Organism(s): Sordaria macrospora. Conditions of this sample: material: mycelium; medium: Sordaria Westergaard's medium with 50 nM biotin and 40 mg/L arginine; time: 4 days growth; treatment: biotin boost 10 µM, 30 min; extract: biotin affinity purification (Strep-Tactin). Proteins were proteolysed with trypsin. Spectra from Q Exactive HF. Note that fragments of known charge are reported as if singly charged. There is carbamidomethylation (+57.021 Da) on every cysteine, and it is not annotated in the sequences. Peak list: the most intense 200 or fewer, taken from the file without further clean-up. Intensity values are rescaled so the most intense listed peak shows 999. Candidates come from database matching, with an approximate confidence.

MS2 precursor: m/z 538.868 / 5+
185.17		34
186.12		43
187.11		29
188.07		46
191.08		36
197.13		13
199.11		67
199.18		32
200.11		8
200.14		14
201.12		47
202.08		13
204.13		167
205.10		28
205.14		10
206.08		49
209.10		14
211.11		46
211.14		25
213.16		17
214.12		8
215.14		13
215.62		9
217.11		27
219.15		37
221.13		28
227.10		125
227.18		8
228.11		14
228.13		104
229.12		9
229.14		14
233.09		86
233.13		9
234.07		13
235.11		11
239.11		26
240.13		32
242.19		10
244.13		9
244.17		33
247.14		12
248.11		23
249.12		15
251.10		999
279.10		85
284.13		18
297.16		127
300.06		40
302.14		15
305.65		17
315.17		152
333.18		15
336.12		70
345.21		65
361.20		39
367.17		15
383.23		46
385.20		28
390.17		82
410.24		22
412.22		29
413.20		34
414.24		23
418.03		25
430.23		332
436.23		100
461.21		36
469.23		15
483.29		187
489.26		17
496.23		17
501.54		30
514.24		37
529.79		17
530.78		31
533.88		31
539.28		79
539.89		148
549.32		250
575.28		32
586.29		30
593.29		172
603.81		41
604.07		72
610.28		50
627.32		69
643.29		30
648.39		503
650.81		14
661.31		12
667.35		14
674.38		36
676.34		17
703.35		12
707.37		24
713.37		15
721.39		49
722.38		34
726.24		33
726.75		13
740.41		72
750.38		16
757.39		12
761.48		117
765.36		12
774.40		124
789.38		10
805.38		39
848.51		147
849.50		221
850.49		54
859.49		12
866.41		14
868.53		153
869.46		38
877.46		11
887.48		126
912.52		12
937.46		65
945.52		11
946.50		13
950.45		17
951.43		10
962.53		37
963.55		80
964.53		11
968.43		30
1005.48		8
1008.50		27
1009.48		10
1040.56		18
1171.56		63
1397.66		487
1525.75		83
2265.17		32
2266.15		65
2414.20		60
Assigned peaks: y2 +GK at 204.13; y3 +E at 333.18; y4 +P at 430.23; y4 2+ at 215.62; y5 +Y at 593.29; y6 +K at 721.39; y6 2+ at 361.20; y8 +SE at 937.46; y8 2+ at 469.23; y9 +A at 1008.50; y10 +Y at 1171.56; y10 2+ at 586.29; y11 2+ +E at 650.81; y12 +P at 1397.66; y13 +K at 1525.75; y17 3+ at 667.35; y20 +GAH at 2265.17; b2 +DY at 279.10; y2-H2O at 186.12; y2-NH3 at 187.11; y3-H2O at 315.17; y4-H2O at 412.22; y4-NH3 at 413.20; y5-H2O at 575.28; y9-NH3 2+ at 496.23; b8-H2O 2+ at 461.21; a2 at 251.10; int PEG at 284.13; int GAHT at 367.17; int PEY at 390.17; y2 M+1 at 205.14
Match: DYFGAHTFLIKPEYASEKYPEGK 0.99
Modified residues: none | Chemical formula: C127H180N28O37 | Calculated mass: 2689.3064 Da | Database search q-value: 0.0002 | From protein: 6-phosphogluconate dehydrogenase, decarboxylating (SMACR_02832, A0A8S9A005) | Residues whose order the peaks leave open: D1-Y2, G4-H6, T7-I10, S16-E17, G22-K23